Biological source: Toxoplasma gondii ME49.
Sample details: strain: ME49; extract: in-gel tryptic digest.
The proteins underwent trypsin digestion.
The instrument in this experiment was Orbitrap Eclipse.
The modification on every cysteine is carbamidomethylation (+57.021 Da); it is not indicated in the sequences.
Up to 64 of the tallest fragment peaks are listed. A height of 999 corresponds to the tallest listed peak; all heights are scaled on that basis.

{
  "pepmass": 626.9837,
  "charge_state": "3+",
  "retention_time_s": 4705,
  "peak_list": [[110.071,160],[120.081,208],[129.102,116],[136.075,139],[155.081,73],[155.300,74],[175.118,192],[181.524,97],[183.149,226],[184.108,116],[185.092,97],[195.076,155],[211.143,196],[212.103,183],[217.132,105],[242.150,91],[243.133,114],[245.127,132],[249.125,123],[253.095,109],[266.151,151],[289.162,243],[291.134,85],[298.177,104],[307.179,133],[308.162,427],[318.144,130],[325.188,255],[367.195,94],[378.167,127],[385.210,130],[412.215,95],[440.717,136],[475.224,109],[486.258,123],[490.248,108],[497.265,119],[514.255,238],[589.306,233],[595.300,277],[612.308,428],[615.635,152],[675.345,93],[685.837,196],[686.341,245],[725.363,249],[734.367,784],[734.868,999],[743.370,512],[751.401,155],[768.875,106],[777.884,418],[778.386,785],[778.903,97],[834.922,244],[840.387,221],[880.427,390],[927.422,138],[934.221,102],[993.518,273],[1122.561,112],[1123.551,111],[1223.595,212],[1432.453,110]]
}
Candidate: NPLSPFTELHDPIENR
Est. probability: 99%
Modified residues: none | Precursor error: +1.1 ppm | Intensity explained: 69% | Bonds covered: 12 of 15 | Organism: Toxoplasma gondii | Order not fixed by the main ion series: N1-P2, D11-P12, I13-E14
Peak identities: imm(H) (110.07), imm(F) (120.08), y1 (175.12), int(PL-CO) (183.15), a2 (184.11), int(SP) (185.09), b2-NH3 (195.08), int(PL) (211.14), b2 (212.10), int(PF-CO) (217.13), int(EL) (243.13), int(PF) (245.13), int(FT) (249.13), int(HD) (253.10), y4++ (266.15), y2 (289.16), int(PLS) (298.18), b3-H2O (307.18), b3-NH3 (308.16), b3 (325.19), int(FTE) (378.17), b4 (412.22), y7++ (440.72), y8++ (497.27), y4-NH3 (514.26), y10++ (612.31), y11++ (685.84), y11++ iso1 (686.34), y6-H2O (725.36), y12++ (734.37), y12++ iso1 (734.87), y6 (743.37), y13-H2O++ (768.88), y13++ (777.88), y7 (880.43), y8 (993.52), y9 (1122.56), y10 (1223.60)